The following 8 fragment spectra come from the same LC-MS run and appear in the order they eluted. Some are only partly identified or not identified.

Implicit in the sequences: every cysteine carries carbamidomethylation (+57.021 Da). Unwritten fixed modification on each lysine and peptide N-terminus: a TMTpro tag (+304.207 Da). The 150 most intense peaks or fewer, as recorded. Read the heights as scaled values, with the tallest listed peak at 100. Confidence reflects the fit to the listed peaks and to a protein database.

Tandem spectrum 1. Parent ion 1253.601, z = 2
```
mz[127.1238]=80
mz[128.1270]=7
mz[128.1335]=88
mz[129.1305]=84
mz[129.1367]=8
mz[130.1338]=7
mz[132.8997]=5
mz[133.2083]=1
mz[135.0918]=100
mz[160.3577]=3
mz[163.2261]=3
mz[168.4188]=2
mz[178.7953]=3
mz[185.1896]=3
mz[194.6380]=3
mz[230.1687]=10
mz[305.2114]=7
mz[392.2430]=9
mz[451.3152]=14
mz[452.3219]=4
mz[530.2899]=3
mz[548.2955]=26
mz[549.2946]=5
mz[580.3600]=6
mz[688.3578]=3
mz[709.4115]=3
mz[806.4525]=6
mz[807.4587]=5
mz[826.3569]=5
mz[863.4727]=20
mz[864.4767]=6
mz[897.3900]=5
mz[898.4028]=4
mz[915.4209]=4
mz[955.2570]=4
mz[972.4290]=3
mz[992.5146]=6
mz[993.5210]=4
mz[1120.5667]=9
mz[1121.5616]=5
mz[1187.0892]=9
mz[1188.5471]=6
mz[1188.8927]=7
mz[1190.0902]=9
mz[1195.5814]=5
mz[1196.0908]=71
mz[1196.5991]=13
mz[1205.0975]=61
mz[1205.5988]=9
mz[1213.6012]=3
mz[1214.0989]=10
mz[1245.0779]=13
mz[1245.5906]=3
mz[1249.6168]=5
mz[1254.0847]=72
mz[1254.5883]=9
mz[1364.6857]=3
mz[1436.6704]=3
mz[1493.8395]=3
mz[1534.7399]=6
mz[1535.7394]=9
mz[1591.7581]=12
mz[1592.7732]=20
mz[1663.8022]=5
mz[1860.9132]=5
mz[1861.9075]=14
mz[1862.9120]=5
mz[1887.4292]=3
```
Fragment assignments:
127.1238	tag reporter
128.1270	tag reporter
128.1335	tag reporter
129.1305	tag reporter
129.1367	tag reporter
130.1338	tag reporter
305.2114	tag ion
392.2430	b1+
451.3152	y1+
452.3219	y1+ isotope
548.2955	b3-H3PO4+
549.2946	b3-H3PO4+ isotope
580.3600	y2+
709.4115	y3+
806.4525	y4+
807.4587	y4+ isotope
826.3569	b5-H2O+
863.4727	y5+
864.4767	y5+ isotope
897.3900	b6-H2O+
915.4209	b6+
972.4290	b7+
992.5146	y6+
993.5210	y6+ isotope
1120.5667	y8+
1121.5616	y8+ isotope
1245.0779	parent-NH3++
1249.6168	y9+
1534.7399	y12+
1535.7394	y12+ isotope
1591.7581	y13+
1592.7732	y13+ isotope
1860.9132	y16+
Candidates, best first:
1. SSS(ph)PTAGPSTEGAEGPEEK	85%
2. SS(ph)SPTAGPSTEGAEGPEEK	5%

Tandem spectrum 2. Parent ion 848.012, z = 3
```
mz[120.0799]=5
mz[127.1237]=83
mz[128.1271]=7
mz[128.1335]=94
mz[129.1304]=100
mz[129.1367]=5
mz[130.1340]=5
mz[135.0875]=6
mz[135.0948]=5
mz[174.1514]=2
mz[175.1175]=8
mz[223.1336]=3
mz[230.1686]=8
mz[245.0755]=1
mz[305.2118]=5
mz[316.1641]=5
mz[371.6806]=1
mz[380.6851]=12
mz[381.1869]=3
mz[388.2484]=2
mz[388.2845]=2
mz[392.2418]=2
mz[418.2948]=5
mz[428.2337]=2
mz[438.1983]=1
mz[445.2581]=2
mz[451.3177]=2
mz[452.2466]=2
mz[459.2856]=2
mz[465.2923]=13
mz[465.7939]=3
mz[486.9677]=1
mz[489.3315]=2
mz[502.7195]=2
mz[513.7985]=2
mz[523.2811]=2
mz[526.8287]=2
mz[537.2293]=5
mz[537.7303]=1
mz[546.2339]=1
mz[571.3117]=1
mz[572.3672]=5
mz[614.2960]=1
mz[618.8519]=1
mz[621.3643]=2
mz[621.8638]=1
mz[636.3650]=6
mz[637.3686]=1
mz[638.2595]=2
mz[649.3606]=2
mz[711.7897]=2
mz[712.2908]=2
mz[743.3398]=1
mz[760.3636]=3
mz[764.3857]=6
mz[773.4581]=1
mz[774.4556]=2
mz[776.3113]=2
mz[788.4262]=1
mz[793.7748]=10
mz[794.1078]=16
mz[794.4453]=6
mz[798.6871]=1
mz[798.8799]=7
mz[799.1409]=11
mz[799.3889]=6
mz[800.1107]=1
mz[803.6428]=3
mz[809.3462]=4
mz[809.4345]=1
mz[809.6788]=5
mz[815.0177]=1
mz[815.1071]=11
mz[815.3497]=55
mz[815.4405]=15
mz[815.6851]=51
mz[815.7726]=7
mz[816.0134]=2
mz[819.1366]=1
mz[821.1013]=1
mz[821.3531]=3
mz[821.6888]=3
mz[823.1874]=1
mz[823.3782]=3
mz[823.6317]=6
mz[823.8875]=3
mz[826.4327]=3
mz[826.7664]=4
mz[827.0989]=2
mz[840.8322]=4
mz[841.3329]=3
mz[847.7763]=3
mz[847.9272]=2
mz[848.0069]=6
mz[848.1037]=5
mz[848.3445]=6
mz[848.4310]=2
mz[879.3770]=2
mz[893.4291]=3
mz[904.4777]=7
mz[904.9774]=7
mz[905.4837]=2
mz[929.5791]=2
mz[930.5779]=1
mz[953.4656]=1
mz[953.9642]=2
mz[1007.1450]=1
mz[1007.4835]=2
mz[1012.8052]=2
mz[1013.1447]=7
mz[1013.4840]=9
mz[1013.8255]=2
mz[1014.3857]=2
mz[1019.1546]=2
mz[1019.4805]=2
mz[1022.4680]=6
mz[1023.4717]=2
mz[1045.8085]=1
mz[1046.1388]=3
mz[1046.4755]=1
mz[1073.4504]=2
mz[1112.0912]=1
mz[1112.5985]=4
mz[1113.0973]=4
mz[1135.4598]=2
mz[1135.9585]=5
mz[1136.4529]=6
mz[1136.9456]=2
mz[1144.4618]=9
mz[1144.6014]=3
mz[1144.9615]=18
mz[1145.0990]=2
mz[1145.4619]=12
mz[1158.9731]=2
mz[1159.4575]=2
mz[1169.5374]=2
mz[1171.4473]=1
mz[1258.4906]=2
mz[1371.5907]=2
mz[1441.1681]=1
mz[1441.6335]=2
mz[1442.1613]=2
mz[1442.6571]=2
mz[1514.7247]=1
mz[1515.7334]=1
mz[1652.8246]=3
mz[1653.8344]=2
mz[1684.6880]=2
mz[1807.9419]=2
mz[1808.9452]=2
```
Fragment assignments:
120.0799	immonium F
127.1237	tag reporter
128.1271	tag reporter
128.1335	tag reporter
129.1304	tag reporter
129.1367	tag reporter
130.1340	tag reporter
175.1175	y1+
223.1336	y4++
305.2118	tag ion
316.1641	y6++
371.6806	y7-H2O++
380.6851	y7++
381.1869	y7++ isotope
418.2948	b1+
428.2337	y4-NH3+
438.1983	y8++
445.2581	y4+
489.3315	b2+
502.7195	y9++
537.2293	y10-H3PO4++
537.7303	y10-H3PO4++ isotope
614.2960	y6-NH3+
621.3643	a3+
638.2595	y12-H3PO4++
649.3606	b3+
711.7897	y13-H3PO4++
712.2908	y13-H3PO4++ isotope
743.3398	y7-NH3+
760.3636	y7+
764.3857	b4+
776.3113	y14-H3PO4++
815.3497	parent-H3PO4+++
815.6851	parent-H3PO4+++ isotope
816.0134	parent-H3PO4+++ 2nd isotope
840.8322	y15-H3PO4++
841.3329	y15-H3PO4++ isotope
848.0069	parent+++
848.3445	parent+++ isotope
893.4291	b5+
1022.4680	b6+
1023.4717	b6+ isotope
1073.4504	y10-H3PO4+
1135.4598	b18-H3PO4++
1135.9585	b18-H3PO4++ isotope
1136.4529	b18-H3PO4++ 2nd isotope
1136.9456	b18-H3PO4++ 3rd isotope
1169.5374	b7+
1371.5907	b9+
1684.6880	b12-H3PO4+
Candidates, best first:
1. IACDEEFSDS(ph)EDEGEGGRR	95%

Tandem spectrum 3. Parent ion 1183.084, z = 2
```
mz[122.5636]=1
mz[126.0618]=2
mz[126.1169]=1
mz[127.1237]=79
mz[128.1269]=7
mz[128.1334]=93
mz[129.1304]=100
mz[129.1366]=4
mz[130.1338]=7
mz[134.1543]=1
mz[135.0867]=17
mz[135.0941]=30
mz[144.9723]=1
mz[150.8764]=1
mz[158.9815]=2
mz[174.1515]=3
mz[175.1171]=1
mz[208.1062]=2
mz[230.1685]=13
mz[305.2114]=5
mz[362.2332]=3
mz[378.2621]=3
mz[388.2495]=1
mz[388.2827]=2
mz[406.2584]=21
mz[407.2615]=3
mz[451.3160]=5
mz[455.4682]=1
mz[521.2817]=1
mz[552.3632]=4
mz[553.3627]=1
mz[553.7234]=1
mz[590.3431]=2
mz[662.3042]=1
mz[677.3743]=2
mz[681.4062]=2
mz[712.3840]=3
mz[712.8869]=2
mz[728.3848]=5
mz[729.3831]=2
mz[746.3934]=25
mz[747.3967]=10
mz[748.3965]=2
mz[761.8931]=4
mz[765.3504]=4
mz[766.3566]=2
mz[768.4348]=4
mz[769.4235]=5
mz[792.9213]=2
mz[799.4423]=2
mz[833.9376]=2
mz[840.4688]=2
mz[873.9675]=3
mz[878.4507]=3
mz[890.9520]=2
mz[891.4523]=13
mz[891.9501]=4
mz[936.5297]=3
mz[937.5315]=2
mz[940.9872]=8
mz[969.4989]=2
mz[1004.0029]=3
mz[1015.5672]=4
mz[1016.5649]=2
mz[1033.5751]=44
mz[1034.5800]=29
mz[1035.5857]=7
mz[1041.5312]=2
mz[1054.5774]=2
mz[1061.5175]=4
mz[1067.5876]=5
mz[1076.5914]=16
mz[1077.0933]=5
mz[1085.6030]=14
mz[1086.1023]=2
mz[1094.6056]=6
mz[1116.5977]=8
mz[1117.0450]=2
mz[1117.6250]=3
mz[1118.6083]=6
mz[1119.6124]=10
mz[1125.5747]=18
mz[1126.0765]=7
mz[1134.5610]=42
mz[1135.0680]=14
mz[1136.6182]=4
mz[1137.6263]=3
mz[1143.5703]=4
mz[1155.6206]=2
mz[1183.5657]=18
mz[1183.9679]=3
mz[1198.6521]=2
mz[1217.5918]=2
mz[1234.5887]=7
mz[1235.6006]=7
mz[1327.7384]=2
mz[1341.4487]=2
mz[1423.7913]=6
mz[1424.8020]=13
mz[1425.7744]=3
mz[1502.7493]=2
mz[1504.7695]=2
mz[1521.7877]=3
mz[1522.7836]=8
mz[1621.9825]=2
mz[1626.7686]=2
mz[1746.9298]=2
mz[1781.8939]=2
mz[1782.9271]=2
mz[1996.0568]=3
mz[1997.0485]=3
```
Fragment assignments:
126.1169	tag reporter
127.1237	tag reporter
128.1269	tag reporter
128.1334	tag reporter
129.1304	tag reporter
129.1366	tag reporter
130.1338	tag reporter
134.1543	tag reporter
305.2114	tag ion
378.2621	a1+
406.2584	b1+
407.2615	b1+ isotope
451.3160	y1+
552.3632	y2+
553.3627	y2+ isotope
590.3431	b3+
677.3743	b4+
681.4062	y3+
746.3934	b5-H3PO4+
747.3967	b5-H3PO4+ isotope
748.3965	b5-H3PO4+ 2nd isotope
768.4348	y4+
936.5297	y6+
937.5315	y6+ isotope
1015.5672	y7-H2O+
1016.5649	y7-H2O+ isotope
1033.5751	y7+
1034.5800	y7+ isotope
1035.5857	y7+ 2nd isotope
1234.5887	b9-H3PO4+
1235.6006	b9-H3PO4+ isotope
1423.7913	y11-H3PO4+
1521.7877	y11+
Candidates, best first:
1. TPSSS(ph)PPIT(ph)PPASETK	90%

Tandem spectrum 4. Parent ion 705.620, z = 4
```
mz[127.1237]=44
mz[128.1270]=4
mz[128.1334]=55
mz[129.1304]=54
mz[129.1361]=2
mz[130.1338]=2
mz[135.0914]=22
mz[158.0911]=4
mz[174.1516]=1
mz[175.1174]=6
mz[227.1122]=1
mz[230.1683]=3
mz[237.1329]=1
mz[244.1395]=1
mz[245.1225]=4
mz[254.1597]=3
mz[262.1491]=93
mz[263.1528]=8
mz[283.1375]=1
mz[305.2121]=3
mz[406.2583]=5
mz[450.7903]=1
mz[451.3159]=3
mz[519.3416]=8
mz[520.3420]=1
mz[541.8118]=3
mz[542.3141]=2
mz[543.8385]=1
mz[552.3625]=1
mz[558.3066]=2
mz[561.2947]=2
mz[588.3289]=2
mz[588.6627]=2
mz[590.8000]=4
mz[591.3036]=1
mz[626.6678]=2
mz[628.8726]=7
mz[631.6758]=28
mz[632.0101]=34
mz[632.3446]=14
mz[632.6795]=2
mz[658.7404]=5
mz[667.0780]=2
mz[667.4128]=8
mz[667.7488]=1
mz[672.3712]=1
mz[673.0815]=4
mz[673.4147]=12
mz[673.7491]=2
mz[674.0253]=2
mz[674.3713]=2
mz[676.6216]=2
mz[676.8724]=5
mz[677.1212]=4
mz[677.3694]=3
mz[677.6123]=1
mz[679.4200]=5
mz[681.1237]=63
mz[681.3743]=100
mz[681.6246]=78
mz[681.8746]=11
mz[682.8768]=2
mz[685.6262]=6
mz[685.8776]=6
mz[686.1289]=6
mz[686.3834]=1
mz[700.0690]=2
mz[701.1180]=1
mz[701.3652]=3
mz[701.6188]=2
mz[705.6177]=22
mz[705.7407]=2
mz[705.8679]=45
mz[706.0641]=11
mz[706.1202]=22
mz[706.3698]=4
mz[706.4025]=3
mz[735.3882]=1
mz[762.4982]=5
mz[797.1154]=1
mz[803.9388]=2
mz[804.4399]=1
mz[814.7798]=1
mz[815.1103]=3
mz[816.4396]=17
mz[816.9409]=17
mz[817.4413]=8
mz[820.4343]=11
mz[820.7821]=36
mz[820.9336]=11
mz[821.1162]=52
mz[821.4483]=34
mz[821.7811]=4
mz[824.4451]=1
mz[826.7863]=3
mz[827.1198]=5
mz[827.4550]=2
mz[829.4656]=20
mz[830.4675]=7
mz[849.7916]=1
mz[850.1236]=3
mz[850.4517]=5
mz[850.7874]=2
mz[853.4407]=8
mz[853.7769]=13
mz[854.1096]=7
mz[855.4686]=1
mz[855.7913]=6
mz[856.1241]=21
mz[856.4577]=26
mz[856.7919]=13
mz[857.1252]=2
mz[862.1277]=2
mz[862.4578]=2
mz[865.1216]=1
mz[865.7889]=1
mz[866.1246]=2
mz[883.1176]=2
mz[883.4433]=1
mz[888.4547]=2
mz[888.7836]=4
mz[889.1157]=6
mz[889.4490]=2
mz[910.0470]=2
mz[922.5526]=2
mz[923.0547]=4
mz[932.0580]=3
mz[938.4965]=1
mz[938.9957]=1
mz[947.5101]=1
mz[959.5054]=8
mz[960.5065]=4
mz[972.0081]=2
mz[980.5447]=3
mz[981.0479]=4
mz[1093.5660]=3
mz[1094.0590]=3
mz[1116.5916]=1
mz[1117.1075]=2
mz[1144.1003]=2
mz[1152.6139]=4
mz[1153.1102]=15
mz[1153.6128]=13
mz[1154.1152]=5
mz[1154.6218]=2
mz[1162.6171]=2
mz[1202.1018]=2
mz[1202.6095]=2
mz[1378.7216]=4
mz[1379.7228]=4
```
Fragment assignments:
127.1237	tag reporter
128.1270	tag reporter
128.1334	tag reporter
129.1304	tag reporter
129.1361	tag reporter
130.1338	tag reporter
158.0911	y1-NH3+
175.1174	y1+
244.1395	y2-H2O+
245.1225	y2-NH3+
262.1491	y2+
263.1528	y2+ isotope
283.1375	int. PGQ
305.2121	tag ion
406.2583	b1+
519.3416	b2+
520.3420	b2+ isotope
541.8118	b8-H3PO4++
542.3141	b8-H3PO4++ isotope
558.3066	y10++
561.2947	y5+
590.8000	b8++
591.3036	b8++ isotope
631.6758	y17+++
632.0101	y17+++ isotope
632.3446	y17+++ 2nd isotope
632.6795	y17+++ 3rd isotope
674.3713	y6+
681.1237	parent-H3PO4++++
681.3743	parent-H3PO4++++ isotope
681.6246	parent-H3PO4++++ 2nd isotope
681.8746	parent-H3PO4++++ 3rd isotope
701.1180	parent-H2O++++
701.3652	parent-NH3++++
701.6188	parent-NH3++++ isotope
705.6177	parent++++
705.8679	parent++++ isotope
706.1202	parent++++ 2nd isotope
706.3698	parent++++ 3rd isotope
803.9388	b13-H3PO4++
804.4399	b13-H3PO4++ isotope
820.4343	y15++
820.9336	y15++ isotope
829.4656	b6-H3PO4+
830.4675	b6-H3PO4+ isotope
853.4407	b21+++
853.7769	b21+++ isotope
854.1096	b21+++ 2nd isotope
938.4965	y17-NH3++
938.9957	y17-NH3++ isotope
959.5054	y9+
960.5065	y9+ isotope
981.0479	b16-H3PO4++
Candidates, best first:
1. TLPSGS(ph)PRPGQLERPTSLALDSR	70%
2. TLPS(ph)GSPRPGQLERPTSLALDSR	25%

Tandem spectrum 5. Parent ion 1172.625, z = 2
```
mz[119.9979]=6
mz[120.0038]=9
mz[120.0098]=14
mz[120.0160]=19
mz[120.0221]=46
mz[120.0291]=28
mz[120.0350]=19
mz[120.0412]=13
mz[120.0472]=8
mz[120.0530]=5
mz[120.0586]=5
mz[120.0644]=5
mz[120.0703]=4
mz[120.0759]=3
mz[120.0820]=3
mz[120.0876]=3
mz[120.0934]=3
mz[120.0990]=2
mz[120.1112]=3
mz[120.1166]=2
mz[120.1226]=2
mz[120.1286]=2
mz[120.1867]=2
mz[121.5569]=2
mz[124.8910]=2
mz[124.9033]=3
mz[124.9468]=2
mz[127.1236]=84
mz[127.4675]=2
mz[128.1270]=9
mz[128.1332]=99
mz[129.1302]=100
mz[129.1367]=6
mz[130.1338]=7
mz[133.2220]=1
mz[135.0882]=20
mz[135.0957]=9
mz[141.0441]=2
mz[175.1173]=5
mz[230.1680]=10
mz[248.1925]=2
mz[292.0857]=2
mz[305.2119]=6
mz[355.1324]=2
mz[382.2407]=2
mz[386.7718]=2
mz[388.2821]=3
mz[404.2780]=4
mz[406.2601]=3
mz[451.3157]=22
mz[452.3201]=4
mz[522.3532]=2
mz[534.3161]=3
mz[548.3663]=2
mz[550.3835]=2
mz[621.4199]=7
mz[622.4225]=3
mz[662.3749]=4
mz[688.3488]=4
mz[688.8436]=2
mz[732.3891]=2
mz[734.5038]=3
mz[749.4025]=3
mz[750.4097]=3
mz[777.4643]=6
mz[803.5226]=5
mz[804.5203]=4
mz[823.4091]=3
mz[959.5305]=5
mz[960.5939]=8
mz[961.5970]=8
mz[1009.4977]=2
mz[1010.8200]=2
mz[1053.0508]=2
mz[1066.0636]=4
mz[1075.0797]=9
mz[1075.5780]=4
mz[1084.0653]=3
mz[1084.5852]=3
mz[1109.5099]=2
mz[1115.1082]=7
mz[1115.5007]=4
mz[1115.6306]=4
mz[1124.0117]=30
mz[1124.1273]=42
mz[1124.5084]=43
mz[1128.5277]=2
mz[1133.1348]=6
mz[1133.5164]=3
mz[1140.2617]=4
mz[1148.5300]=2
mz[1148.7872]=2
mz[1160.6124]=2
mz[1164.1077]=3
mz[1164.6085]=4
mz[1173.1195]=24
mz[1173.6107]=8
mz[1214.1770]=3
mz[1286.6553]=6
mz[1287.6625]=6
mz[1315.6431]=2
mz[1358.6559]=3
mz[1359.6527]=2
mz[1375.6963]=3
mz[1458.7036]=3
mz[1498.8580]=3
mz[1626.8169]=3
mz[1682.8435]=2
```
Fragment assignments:
127.1236	tag reporter
128.1270	tag reporter
128.1332	tag reporter
129.1302	tag reporter
129.1367	tag reporter
130.1338	tag reporter
305.2119	tag ion
406.2601	b1+
451.3157	y1+
452.3201	y1+ isotope
534.3161	b2+
621.4199	y3+
622.4225	y3+ isotope
662.3749	b3+
732.3891	b4-NH3+
734.5038	y4+
749.4025	b4+
750.4097	b4+ isotope
959.5305	b6+
960.5939	y6+
961.5970	y6+ isotope
1160.6124	b8+
1164.1077	parent-NH3++
1164.6085	parent-NH3++ isotope
1286.6553	b10-H3PO4+
1287.6625	b10-H3PO4+ isotope
1682.8435	y13+
Candidates, best first:
1. TQQSPISNGS(ph)PELGIK	85%
2. other	15%

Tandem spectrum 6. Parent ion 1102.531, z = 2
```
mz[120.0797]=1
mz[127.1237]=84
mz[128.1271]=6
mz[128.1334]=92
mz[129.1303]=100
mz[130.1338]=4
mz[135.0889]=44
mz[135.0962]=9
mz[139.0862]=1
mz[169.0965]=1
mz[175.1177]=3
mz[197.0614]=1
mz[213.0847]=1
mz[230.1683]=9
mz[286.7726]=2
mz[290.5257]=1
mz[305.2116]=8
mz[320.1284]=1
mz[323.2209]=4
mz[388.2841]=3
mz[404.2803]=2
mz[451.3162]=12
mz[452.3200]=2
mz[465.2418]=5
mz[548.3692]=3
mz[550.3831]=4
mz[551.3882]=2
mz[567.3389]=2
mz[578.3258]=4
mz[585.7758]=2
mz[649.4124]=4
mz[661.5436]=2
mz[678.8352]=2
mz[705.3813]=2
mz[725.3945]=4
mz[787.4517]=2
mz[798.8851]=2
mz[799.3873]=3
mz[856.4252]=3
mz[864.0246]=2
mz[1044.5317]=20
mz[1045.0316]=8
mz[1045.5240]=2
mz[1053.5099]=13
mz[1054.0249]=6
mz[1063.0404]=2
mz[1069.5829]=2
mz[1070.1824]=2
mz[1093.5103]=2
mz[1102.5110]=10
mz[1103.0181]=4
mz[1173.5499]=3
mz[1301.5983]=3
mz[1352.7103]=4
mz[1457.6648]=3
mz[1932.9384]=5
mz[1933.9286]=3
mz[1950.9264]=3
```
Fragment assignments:
120.0797	immonium F
127.1237	tag reporter
128.1271	tag reporter
128.1334	tag reporter
129.1303	tag reporter
130.1338	tag reporter
305.2116	tag ion
451.3162	y1+
452.3200	y1+ isotope
465.2418	b1+
578.3258	b2+
649.4124	y3+
725.3945	b3+
799.3873	y4-NH3+
856.4252	b4+
1093.5103	parent-H2O++
1173.5499	b7+
1301.5983	b8+
1457.6648	b10-H3PO4+
Candidates, best first:
1. CIFMSETQSS(ph)PTK	85%
2. CIFMSETQS(ph)SPTK	10%

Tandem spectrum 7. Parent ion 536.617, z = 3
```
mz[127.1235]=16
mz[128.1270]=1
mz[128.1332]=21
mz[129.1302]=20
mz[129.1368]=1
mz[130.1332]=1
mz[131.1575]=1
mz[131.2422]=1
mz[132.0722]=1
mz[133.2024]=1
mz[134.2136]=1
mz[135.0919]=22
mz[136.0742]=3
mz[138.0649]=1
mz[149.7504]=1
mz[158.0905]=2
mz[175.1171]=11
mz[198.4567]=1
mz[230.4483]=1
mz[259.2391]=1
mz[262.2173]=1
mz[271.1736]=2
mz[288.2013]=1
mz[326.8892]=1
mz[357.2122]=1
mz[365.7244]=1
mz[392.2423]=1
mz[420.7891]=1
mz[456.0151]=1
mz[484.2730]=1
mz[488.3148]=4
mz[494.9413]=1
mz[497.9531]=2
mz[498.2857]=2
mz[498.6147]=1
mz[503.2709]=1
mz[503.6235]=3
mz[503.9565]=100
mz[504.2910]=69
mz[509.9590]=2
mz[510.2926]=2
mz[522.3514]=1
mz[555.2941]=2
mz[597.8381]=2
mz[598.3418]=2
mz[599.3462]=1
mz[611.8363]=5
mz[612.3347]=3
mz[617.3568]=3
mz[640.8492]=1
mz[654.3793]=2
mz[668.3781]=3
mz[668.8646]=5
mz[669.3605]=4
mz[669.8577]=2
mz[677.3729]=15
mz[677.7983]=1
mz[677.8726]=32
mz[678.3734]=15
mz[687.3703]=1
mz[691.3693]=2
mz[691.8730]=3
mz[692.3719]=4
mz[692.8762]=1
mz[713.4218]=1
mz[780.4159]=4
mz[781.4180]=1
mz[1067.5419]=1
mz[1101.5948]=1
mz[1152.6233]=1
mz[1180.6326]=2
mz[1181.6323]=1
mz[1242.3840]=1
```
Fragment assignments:
127.1235	tag reporter
128.1270	tag reporter
128.1332	tag reporter
129.1302	tag reporter
129.1368	tag reporter
130.1332	tag reporter
136.0742	immonium Y
158.0905	y1-NH3+
175.1171	y1+
271.1736	y2-NH3+
288.2013	y2+
365.7244	b4-H3PO4++
392.2423	b1+
488.3148	y4+
503.2709	y8-H3PO4++
503.9565	parent-H3PO4+++
504.2910	parent-H3PO4+++ isotope
555.2941	b7-H3PO4++
611.8363	b8-H3PO4++
612.3347	b8-H3PO4++ isotope
617.3568	y5+
668.3781	b9-H3PO4++
780.4159	y6+
781.4180	y6+ isotope
Candidates, best first:
1. SLS(ph)RYESLLR	90%
2. S(ph)LSRYESLLR	10%

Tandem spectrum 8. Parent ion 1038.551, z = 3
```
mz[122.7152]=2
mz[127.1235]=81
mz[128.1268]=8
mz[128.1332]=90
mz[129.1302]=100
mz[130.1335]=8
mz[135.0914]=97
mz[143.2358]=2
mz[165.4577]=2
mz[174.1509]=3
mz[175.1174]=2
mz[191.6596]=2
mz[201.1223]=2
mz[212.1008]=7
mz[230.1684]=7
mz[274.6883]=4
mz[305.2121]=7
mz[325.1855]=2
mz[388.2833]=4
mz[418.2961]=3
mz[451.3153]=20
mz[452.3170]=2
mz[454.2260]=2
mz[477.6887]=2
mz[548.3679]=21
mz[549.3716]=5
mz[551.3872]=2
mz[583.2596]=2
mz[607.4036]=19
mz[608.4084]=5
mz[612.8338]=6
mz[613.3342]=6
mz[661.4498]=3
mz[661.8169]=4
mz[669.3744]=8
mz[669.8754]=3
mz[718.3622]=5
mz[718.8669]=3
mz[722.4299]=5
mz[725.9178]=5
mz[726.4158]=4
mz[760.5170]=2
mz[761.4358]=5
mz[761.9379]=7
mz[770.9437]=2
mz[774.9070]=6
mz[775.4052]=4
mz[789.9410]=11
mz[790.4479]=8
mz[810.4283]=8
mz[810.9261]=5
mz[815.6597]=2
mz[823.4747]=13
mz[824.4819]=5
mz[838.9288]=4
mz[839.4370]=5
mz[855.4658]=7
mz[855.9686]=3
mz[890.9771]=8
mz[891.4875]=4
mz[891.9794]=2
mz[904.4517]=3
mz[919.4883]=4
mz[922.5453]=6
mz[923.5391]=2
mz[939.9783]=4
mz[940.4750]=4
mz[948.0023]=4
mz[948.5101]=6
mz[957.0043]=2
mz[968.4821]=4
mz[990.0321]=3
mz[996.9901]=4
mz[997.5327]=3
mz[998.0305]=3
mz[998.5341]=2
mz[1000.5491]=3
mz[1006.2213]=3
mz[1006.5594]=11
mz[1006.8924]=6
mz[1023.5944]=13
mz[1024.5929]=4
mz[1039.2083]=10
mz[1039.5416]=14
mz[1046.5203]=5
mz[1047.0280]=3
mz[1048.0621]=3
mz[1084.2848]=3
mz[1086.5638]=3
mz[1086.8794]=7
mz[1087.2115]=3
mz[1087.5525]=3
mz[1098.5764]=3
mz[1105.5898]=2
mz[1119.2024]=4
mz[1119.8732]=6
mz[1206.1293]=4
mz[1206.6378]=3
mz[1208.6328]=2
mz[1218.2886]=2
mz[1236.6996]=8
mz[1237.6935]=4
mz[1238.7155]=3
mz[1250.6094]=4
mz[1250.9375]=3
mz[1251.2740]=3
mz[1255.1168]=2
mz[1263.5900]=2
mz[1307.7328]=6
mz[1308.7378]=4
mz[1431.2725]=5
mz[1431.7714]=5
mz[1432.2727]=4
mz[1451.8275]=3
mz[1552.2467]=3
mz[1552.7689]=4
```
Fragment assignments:
127.1235	tag reporter
128.1268	tag reporter
128.1332	tag reporter
129.1302	tag reporter
130.1335	tag reporter
305.2121	tag ion
451.3153	y1+
452.3170	y1+ isotope
607.4036	y3+
608.4084	y3+ isotope
612.8338	b6-H3PO4++
613.3342	b6-H3PO4++ isotope
661.8169	b6++
669.3744	b7-H3PO4++
669.8754	b7-H3PO4++ isotope
718.3622	b7++
718.8669	b7++ isotope
725.9178	b8-H3PO4++
726.4158	b8-H3PO4++ isotope
761.4358	b9-H3PO4++
761.9379	b9-H3PO4++ isotope
774.9070	b8++
775.4052	b8++ isotope
789.9410	b10-H3PO4++
790.4479	b10-H3PO4++ isotope
810.4283	b9++
810.9261	b9++ isotope
838.9288	b10++
839.4370	b10++ isotope
855.4658	b11-H3PO4++
855.9686	b11-H3PO4++ isotope
890.9771	b12-H3PO4++
904.4517	b11++
919.4883	b13-H3PO4++
939.9783	b12++
940.4750	b12++ isotope
948.0023	b14-H3PO4++
948.5101	b14-H3PO4++ isotope
968.4821	b13++
996.9901	b14++
997.5327	b15-H3PO4++
998.0305	b15-H3PO4++ isotope
998.5341	b15-H3PO4++ 2nd isotope
1046.5203	b15++
1047.0280	b15++ isotope
1048.0621	b16-H3PO4++
Candidates, best first:
1. TKSS(ph)DDLLAGMAGGVTVTNGVK	45%
2. TKS(ph)SDDLLAGMAGGVTVTNGVK	25%
3. T(ph)KSSDDLLAGMAGGVTVTNGVK	25%

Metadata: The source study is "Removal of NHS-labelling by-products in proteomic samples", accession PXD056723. Species in the dataset: Homo sapiens and Bos taurus. Experimental condition: strain: Expi293; material: cell line tryptic peptides; treatment: pooled quench conditions; extract: phosphopeptide enriched (Zr IMAC); pooled channels: Tris, hydroxylamine, methylamine quench. Protein cleavage by trypsin. The mass spectrometer used was Orbitrap Ascend, with HCD as the fragmentation method.